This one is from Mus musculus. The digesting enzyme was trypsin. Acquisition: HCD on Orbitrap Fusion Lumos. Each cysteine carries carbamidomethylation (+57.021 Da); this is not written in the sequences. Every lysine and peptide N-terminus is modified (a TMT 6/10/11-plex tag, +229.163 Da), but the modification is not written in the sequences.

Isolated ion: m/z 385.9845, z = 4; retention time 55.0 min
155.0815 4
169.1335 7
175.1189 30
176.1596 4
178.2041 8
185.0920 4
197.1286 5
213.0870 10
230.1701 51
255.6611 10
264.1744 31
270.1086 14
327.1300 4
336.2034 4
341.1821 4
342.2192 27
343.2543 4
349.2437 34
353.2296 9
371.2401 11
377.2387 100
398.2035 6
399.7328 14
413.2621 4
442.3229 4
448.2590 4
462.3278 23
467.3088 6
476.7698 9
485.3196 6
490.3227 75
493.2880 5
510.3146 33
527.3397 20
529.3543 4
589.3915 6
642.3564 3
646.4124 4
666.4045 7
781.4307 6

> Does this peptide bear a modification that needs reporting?
The answer is no.

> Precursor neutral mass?
1539.909 Da. Working: subtract the proton mass 1.00728 from the m/z, then multiply by 4.

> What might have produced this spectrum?
  FLVGPDGVPVRR, 99%

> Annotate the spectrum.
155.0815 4 int GP
169.1335 7 int VP-CO
175.1189 30 y1
176.1596 4 ?
178.2041 8 ?
185.0920 4 int PD-CO
197.1286 5 int VP
213.0870 10 int PD
230.1701 51 intact tag
255.6611 10 y4-NH3++
264.1744 31 y4++
270.1086 14 int GPD
327.1300 4 int GPDG
336.2034 4 ?
341.1821 4 ?
342.2192 27 y6++
343.2543 4 ?
349.2437 34 a1
353.2296 9 int PVR
371.2401 11 ?
377.2387 100 b1
398.2035 6 ?
399.7328 14 y7++
413.2621 4 y3-NH3
442.3229 4 ?
448.2590 4 y8++
462.3278 23 a2
467.3088 6 ?
476.7698 9 y9++
485.3196 6 ?
490.3227 75 b2
493.2880 5 ?
510.3146 33 y4-NH3
527.3397 20 y4
529.3543 4 ?
589.3915 6 b3
642.3564 3 ?
646.4124 4 b4
666.4045 7 y6-NH3
781.4307 6 y7-NH3

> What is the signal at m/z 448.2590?
Identity of m/z 448.2590: y8++ - the last 8 residues (PDGVPVRR), charge 2+.

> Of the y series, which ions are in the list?
y1, y4, y6, y7, y8 and y9.